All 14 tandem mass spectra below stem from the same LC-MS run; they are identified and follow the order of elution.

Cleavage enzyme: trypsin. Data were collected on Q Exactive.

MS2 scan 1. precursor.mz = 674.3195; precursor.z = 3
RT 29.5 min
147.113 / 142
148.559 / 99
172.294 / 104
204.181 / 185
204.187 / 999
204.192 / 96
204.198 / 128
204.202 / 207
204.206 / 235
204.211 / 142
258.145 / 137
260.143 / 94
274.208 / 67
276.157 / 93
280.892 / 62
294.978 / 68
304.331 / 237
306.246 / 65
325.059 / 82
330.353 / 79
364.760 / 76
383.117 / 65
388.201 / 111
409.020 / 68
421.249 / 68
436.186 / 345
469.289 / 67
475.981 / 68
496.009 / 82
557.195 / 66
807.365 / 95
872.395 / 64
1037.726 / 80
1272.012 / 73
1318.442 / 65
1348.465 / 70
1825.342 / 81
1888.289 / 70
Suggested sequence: MKQEPVRTEDGNSIC[Carbamidomethyl]EK
Posterior probability: 0.90
Formula: C81H137N25O31S2; Bond coverage: 6 of 16
Peak labels:
- 147.113: y1+
- 258.145: y2-H2O+
- 260.143: b2+
- 276.157: y2+
- 388.201: b3+
- 436.186: y3+
- 807.365: y7+
- 872.395: y15-H2O++

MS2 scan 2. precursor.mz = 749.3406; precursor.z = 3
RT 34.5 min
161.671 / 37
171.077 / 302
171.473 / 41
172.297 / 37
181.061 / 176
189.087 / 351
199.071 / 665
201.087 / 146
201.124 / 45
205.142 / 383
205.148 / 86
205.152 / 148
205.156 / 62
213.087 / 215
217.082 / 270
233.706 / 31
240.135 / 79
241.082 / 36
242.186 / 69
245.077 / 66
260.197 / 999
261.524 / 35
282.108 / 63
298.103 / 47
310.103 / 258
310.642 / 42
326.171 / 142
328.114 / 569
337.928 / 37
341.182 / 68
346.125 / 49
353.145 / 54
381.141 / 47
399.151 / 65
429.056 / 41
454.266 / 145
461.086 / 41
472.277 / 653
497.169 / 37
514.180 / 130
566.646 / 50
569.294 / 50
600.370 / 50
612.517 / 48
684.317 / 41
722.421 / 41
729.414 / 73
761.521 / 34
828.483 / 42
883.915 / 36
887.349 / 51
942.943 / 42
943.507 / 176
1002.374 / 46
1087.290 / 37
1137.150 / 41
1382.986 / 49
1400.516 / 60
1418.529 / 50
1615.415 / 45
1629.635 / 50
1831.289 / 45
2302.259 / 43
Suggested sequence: ESEADEENRNEDVEKPDLK
Posterior probability: 0.90
Formula: C90H144N26O41; Bond coverage: 8 of 18
Peak labels:
- 189.087: a2+
- 199.071: b2-H2O+
- 201.087: EA internal
- 213.087: PD internal
- 217.082: b2+
- 242.186: y2-H2O+
- 245.077: DE internal
- 260.197: y2+
- 326.171: PDL internal
- 328.114: b3-H2O+
- 341.182: KPD internal
- 346.125: b3+
- 399.151: b4-H2O+
- 454.266: y4-H2O+
- 472.277: y4+
- 514.180: b5-H2O+
- 600.370: y5+
- 729.414: y6+
- 828.483: y7+
- 943.507: y8+
- 1400.516: b12-H2O+
- 1418.529: b12+

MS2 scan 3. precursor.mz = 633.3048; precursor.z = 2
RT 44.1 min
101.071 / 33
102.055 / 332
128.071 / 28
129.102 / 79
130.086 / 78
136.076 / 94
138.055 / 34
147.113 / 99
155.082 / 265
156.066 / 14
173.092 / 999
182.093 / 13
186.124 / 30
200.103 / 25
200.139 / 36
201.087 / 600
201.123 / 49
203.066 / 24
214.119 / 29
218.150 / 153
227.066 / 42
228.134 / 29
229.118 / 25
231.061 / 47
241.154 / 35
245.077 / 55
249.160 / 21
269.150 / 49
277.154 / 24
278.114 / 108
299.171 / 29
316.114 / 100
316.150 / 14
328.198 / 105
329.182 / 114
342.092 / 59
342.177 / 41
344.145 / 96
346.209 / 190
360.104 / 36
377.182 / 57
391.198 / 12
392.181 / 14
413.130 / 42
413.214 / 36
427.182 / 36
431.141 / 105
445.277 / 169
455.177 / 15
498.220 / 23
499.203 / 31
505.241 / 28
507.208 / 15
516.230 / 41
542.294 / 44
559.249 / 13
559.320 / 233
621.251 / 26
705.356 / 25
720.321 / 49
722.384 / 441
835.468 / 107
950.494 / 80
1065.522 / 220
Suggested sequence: AEDDLYNVQAK
Posterior probability: 0.99
Formula: C54H84N14O21; Bond coverage: 9 of 10
Peak labels:
- 101.071: Q immonium
- 102.055: E immonium
- 129.102: y1-H2O+
- 130.086: y1-NH3+
- 136.076: Y immonium
- 147.113: y1+
- 173.092: a2+
- 186.124: NV-CO internal
- 200.103: QA internal
- 200.139: y2-H2O+
- 201.087: b2+
- 201.123: y2-NH3+
- 203.066: DD-CO internal
- 214.119: NV internal
- 218.150: y2+
- 227.066: ED-H2O internal
- 228.134: VQ internal
- 229.118: DL internal
- 231.061: DD internal
- 245.077: ED internal
- 249.160: LY-CO internal
- 277.154: LY internal
- 278.114: YN internal
- 299.171: VQA internal
- 316.114: b3+
- 328.198: y3-H2O+
- 329.182: y3-NH3+
- 342.092: EDD-H2O internal
- 342.177: NVQ internal
- 344.145: DDL internal
- 346.209: y3+
- 360.104: EDD internal
- 377.182: YNV internal
- 391.198: LYN internal
- 392.181: DLY internal
- 413.130: b4-H2O+
- 413.214: NVQA internal
- 431.141: b4+
- 445.277: y4+
- 505.241: YNVQ internal
- 507.208: DDLY internal
- 542.294: y5-NH3+
- 559.320: y5+
- 705.356: y6-NH3+
- 722.384: y6+
- 835.468: y7+
- 950.494: y8+
- 1065.522: y9+

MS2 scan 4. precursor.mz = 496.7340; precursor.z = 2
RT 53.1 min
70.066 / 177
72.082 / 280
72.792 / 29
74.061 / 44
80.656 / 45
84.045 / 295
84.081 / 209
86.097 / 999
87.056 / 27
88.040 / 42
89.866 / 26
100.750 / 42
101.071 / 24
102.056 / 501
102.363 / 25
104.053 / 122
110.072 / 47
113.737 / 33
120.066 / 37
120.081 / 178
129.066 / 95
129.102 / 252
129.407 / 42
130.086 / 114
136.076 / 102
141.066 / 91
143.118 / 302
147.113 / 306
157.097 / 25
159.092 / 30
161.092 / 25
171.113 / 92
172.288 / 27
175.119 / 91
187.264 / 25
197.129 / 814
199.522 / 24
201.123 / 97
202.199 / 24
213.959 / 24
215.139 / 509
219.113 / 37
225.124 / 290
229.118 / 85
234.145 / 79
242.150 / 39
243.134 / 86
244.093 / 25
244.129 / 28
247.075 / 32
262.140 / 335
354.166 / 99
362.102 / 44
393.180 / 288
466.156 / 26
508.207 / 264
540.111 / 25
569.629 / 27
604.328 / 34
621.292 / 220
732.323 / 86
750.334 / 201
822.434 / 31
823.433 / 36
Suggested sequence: ELELDMDK
Posterior probability: 0.99
Formula: C41H69N9O17S; Bond coverage: 6 of 7
Peak labels:
- 84.045: E-H2O immonium
- 84.081: K-NH3 immonium
- 86.097: L/I immonium
- 88.040: D immonium
- 102.056: a1+
- 104.053: M immonium
- 129.102: y1-H2O+
- 130.086: y1-NH3+
- 147.113: y1+
- 201.123: LD-CO internal
- 215.139: a2+
- 225.124: b2-H2O+
- 229.118: LD internal
- 243.134: b2+
- 244.129: y2-H2O+
- 247.075: DM internal
- 262.140: y2+
- 354.166: b3-H2O+
- 362.102: DMD internal
- 393.180: y3+
- 508.207: y4+
- 621.292: y5+
- 732.323: y6-H2O+
- 750.334: y6+

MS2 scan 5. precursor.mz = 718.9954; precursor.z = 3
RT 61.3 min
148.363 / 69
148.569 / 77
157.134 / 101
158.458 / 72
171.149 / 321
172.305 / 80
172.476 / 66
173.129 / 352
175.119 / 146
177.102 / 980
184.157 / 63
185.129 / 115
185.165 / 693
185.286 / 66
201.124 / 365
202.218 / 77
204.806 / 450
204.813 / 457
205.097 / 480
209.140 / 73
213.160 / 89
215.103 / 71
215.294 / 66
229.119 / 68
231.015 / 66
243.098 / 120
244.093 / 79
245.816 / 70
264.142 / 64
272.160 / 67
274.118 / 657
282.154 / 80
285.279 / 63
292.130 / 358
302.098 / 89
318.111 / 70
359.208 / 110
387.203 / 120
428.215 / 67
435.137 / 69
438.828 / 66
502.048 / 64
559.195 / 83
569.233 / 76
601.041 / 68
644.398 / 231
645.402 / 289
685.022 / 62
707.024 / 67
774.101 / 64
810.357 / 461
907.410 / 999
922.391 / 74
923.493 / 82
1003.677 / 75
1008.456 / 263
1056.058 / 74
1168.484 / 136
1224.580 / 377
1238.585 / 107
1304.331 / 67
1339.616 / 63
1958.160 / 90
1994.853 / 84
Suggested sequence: GFSIAISSSHC[Carbamidomethyl]TPPYTNC[Carbamidomethyl]R
Posterior probability: 0.90
Formula: C91H139N27O30S2; Bond coverage: 7 of 18
Peak labels:
- 175.119: y1+
- 177.102: a2+
- 205.097: b2+
- 272.160: SIA internal
- 274.118: b3-H2O+
- 292.130: b3+
- 387.203: b4-H2O+
- 810.357: y6+
- 907.410: y7+
- 1008.456: y8+
- 1168.484: y9+

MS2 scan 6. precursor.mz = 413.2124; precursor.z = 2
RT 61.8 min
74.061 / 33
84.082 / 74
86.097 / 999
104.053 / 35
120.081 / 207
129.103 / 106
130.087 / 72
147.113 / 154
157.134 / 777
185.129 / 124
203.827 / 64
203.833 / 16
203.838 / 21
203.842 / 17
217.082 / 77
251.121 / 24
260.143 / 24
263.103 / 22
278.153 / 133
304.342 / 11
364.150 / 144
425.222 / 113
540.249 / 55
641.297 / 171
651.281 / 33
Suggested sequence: ALTDFMK
Posterior probability: 0.99
Formula: C37H60N8O11S; Bond coverage: 5 of 6
Peak labels:
- 74.061: T immonium
- 84.082: K-NH3 immonium
- 86.097: L/I immonium
- 104.053: M immonium
- 120.081: F immonium
- 129.103: y1-H2O+
- 130.087: y1-NH3+
- 147.113: y1+
- 157.134: a2+
- 185.129: b2+
- 217.082: TD internal
- 260.143: y2-H2O+
- 263.103: DF internal
- 278.153: y2+
- 364.150: TDF internal
- 425.222: y3+
- 540.249: y4+
- 641.297: y5+

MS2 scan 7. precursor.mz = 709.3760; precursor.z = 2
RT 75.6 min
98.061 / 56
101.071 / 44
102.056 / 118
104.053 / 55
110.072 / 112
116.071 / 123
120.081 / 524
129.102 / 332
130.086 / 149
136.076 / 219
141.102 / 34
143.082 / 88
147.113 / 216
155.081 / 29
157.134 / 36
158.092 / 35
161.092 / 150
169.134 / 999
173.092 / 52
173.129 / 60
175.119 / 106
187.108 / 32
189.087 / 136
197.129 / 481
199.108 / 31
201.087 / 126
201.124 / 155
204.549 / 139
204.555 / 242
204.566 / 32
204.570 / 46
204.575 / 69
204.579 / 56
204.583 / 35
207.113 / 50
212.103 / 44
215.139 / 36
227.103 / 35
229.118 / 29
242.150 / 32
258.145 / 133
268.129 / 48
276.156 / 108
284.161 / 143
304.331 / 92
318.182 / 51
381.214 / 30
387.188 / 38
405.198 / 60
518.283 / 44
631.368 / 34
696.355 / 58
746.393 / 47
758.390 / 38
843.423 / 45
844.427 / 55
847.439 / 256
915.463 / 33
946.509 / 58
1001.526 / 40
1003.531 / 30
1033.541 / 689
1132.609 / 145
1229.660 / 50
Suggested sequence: STPVSVTDLLEEK
Posterior probability: 0.99
Formula: C61H104N14O24; Bond coverage: 11 of 12
Peak labels:
- 102.056: E immonium
- 129.102: y1-H2O+
- 130.086: y1-NH3+
- 147.113: y1+
- 161.092: a2+
- 189.087: b2+
- 258.145: a3+
- 268.129: b3-H2O+
- 276.156: y2+
- 284.161: PVS internal
- 387.188: y3-H2O+
- 405.198: y3+
- 518.283: y4+
- 631.368: y5+
- 746.393: y6+
- 847.439: y7+
- 946.509: y8+
- 1033.541: y9+
- 1132.609: y10+
- 1229.660: y11+

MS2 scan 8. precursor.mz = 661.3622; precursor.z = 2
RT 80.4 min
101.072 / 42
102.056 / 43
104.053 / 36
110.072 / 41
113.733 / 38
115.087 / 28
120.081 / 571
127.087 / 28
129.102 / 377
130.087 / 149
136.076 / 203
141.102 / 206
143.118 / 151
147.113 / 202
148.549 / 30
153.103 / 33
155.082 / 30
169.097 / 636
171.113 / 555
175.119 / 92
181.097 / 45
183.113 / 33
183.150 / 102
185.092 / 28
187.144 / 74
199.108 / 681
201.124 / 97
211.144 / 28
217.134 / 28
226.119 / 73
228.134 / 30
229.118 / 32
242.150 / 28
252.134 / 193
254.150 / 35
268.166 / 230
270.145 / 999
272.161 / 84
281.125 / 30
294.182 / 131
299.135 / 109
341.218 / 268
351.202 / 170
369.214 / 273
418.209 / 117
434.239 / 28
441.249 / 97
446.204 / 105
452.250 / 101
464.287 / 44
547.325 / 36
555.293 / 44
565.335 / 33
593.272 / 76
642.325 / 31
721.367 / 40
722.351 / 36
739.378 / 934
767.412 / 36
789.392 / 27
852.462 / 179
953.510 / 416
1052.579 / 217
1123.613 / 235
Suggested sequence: TPAVTLPSNFFK
Posterior probability: 0.99
Formula: C63H96N14O17; Bond coverage: 10 of 11
Peak labels:
- 120.081: F immonium
- 129.102: y1-H2O+
- 130.087: y1-NH3+
- 141.102: PA-CO internal
- 147.113: y1+
- 169.097: PA internal
- 171.113: a2+
- 181.097: b2-H2O+
- 183.113: VT-H2O internal
- 183.150: LP-CO internal
- 185.092: PS internal
- 199.108: b2+
- 201.124: VT internal
- 211.144: LP internal
- 242.150: a3+
- 252.134: b3-H2O+
- 254.150: AVT-H2O internal
- 268.166: PAV internal
- 270.145: b3+
- 272.161: AVT internal
- 281.125: PSN-H2O internal
- 294.182: y2+
- 299.135: PSN internal
- 341.218: a4+
- 351.202: b4-H2O+
- 369.214: b4+
- 441.249: y3+
- 446.204: PSNF internal
- 452.250: b5-H2O+
- 555.293: y4+
- 565.335: b6-H2O+
- 593.272: PSNFF internal
- 642.325: y5+
- 721.367: y6-H2O+
- 722.351: y6-NH3+
- 739.378: y6+
- 852.462: y7+
- 953.510: y8+
- 1052.579: y9+
- 1123.613: y10+

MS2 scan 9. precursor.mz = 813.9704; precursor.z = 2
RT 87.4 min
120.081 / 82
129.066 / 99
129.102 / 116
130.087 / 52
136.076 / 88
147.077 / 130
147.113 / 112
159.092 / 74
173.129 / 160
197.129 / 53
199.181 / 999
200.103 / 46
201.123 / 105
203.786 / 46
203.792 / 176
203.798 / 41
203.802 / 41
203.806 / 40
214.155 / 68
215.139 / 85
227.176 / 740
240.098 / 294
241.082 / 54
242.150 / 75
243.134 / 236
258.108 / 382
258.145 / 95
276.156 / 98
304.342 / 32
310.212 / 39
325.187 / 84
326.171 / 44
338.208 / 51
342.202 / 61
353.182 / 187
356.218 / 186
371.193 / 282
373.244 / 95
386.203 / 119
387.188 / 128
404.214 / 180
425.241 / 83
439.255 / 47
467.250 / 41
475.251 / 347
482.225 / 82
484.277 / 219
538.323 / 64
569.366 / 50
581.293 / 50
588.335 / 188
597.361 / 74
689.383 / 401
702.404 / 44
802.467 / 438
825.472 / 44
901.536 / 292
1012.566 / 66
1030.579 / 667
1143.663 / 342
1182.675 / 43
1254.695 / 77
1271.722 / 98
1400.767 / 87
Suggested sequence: LLEQIEVLTLAQEK
Posterior probability: 0.99
Formula: C73H127N17O24; Bond coverage: 12 of 13
Peak labels:
- 129.102: y1-H2O+
- 130.087: y1-NH3+
- 147.113: y1+
- 197.129: LT-H2O internal
- 199.181: a2+
- 200.103: AQ internal
- 214.155: QI-CO internal
- 215.139: LT internal
- 227.176: b2+
- 240.098: EQ-H2O internal
- 242.150: QI internal
- 243.134: LE internal
- 258.108: EQ internal
- 258.145: y2-H2O+
- 276.156: y2+
- 338.208: b3-H2O+
- 342.202: IEV internal
- 353.182: LEQ-H2O internal
- 356.218: b3+
- 371.193: LEQ internal
- 386.203: y3-H2O+
- 387.188: y3-NH3+
- 404.214: y3+
- 467.250: b4-NH3+
- 475.251: y4+
- 484.277: b4+
- 569.366: a5+
- 588.335: y5+
- 597.361: b5+
- 689.383: y6+
- 802.467: y7+
- 825.472: b7+
- 901.536: y8+
- 1012.566: y9-H2O+
- 1030.579: y9+
- 1143.663: y10+
- 1254.695: y11-NH3+
- 1271.722: y11+
- 1400.767: y12+

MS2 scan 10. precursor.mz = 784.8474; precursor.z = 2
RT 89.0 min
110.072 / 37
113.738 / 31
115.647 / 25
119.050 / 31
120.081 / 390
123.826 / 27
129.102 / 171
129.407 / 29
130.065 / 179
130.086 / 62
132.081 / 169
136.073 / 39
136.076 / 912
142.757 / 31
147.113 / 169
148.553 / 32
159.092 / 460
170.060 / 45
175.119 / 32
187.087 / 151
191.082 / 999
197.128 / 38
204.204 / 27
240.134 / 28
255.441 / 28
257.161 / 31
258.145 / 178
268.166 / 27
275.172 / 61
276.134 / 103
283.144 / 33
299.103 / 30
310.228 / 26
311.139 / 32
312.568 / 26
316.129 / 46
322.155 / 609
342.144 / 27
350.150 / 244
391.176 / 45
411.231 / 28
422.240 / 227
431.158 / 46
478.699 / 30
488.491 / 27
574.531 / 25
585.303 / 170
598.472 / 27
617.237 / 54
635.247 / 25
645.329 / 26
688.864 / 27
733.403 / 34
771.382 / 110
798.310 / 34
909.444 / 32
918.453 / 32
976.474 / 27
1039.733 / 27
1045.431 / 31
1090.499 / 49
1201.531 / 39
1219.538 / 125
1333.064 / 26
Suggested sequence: YWEDGFWYFQK
Posterior probability: 0.98
Formula: C80H93N15O19; Bond coverage: 8 of 10
Peak labels:
- 120.081: F immonium
- 129.102: y1-H2O+
- 130.086: y1-NH3+
- 136.076: Y immonium
- 147.113: y1+
- 159.092: W immonium
- 257.161: y2-H2O+
- 258.145: y2-NH3+
- 275.172: y2+
- 276.134: FQ internal
- 283.144: YF-CO internal
- 311.139: YF internal
- 316.129: WE internal
- 322.155: a2+
- 350.150: b2+
- 391.176: GFW internal
- 422.240: y3+
- 431.158: WED internal
- 585.303: y4+
- 771.382: y5+
- 798.310: b6+
- 918.453: y6+
- 1090.499: y8+
- 1201.531: y9-H2O+
- 1219.538: y9+

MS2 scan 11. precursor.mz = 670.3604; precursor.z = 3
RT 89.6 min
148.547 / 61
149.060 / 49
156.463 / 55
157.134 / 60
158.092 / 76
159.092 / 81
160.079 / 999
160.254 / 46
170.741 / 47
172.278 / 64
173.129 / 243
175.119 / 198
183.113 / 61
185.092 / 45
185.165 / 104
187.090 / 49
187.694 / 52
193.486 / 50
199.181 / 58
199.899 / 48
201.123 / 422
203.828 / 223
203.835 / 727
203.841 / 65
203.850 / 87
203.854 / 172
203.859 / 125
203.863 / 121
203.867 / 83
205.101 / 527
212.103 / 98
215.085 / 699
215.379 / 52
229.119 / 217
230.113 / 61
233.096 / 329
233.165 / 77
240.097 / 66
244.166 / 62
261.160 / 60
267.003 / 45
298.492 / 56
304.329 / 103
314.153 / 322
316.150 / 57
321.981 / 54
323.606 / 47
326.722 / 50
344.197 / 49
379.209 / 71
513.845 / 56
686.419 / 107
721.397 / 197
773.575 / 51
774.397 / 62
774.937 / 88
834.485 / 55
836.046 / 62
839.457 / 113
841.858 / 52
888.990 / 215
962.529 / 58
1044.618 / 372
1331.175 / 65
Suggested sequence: MTVESFNRPLLSAALFGR
Posterior probability: 0.90
Formula: C90H145N25O25S; Bond coverage: 8 of 17
Peak labels:
- 158.092: y1-NH3+
- 175.119: y1+
- 205.101: a2+
- 212.103: SAA-H2O internal
- 215.085: b2-H2O+
- 230.113: SAA internal
- 233.096: b2+
- 314.153: b3-H2O+
- 316.150: VES internal
- 379.209: y3+
- 721.397: y7+
- 774.937: y14++
- 834.485: y8+
- 839.457: y15++
- 888.990: y16++
- 1044.618: y10+

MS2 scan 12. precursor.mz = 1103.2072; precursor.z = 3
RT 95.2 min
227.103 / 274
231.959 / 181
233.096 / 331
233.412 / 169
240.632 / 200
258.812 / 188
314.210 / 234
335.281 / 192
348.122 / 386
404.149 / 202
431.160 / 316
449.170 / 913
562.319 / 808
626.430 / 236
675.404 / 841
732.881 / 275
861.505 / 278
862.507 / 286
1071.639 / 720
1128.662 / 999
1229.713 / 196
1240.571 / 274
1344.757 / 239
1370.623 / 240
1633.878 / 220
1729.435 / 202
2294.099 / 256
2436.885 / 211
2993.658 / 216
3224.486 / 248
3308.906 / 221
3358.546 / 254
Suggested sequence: SEMTPEELTQREQEEFNTGPLSVLTQSVK
Posterior probability: 0.90
Formula: C140H227N37O53S; Bond coverage: 8 of 28
Peak labels:
- 227.103: PE internal
- 233.096: MT internal
- 348.122: b3+
- 431.160: b4-H2O+
- 449.170: b4+
- 562.319: y5+
- 675.404: y6+
- 861.505: y8+
- 862.507: y8+ M+1
- 1071.639: y10+
- 1128.662: y11+
- 1229.713: y12+

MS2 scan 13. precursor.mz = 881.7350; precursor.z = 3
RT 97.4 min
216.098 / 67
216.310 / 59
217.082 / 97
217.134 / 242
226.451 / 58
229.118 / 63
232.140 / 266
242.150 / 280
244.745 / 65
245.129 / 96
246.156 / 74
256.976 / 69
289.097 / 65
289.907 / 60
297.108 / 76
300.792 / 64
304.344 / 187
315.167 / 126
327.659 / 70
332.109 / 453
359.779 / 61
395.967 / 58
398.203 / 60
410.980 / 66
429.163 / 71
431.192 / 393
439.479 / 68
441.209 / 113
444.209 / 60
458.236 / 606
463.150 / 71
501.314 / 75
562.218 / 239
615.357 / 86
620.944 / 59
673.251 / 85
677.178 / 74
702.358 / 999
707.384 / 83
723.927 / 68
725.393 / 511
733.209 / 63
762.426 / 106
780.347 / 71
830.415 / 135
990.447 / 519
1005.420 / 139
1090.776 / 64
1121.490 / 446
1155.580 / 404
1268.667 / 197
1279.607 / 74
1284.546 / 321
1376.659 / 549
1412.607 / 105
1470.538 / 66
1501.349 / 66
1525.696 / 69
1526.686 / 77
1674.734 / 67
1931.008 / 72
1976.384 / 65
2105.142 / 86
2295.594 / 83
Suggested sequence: TDDMVESQVILQYMC[Carbamidomethyl]QPFPEGR
Posterior probability: 0.99
Formula: C113H175N29O38S3; Bond coverage: 14 of 21
Peak labels:
- 216.098: SQ internal
- 217.082: b2+
- 217.134: PF-CO internal
- 229.118: VE internal
- 232.140: y2+
- 242.150: LQ internal
- 245.129: PF internal
- 289.097: C[Carbamidomethyl]Q internal
- 315.167: SQV internal
- 332.109: b3+
- 431.192: FPEG internal
- 441.209: y4-NH3+
- 444.209: VESQ internal
- 458.236: y4+
- 463.150: b4+
- 562.218: b5+
- 673.251: b6-H2O+
- 702.358: y6+
- 830.415: y7+
- 990.447: y8+
- 1005.420: b9+
- 1121.490: y9+
- 1284.546: y10+
- 1412.607: y11+
- 1525.696: y12+
- 1526.686: y12+ M+1

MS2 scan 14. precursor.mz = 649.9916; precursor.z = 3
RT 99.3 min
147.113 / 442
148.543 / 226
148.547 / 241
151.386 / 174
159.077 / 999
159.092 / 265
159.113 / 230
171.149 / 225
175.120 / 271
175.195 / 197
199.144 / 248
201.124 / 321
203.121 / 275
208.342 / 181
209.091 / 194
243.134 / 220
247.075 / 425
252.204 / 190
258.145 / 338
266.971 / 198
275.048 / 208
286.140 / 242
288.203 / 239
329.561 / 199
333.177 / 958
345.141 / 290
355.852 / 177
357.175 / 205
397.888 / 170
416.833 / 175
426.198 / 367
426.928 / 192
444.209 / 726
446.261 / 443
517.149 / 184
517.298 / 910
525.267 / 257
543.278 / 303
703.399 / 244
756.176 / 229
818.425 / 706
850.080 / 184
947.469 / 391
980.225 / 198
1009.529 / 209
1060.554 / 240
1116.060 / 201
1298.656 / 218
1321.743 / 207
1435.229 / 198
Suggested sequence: SAADVVVMDLEDSVAIGEK
Posterior probability: 0.99
Formula: C82H138N20O32S; Bond coverage: 12 of 18
Peak labels:
- 147.113: y1+
- 159.077: b2+
- 171.149: VV-CO internal
- 199.144: VV internal
- 243.134: LE internal
- 247.075: MD internal
- 258.145: y2-H2O+
- 286.140: ADV internal
- 333.177: y3+
- 345.141: b4+
- 357.175: AADV internal
- 426.198: b5-H2O+
- 444.209: b5+
- 446.261: y4+
- 517.298: y5+
- 525.267: b6-H2O+
- 543.278: b6+
- 703.399: y7+
- 818.425: y8+
- 947.469: y9+
- 1060.554: y10+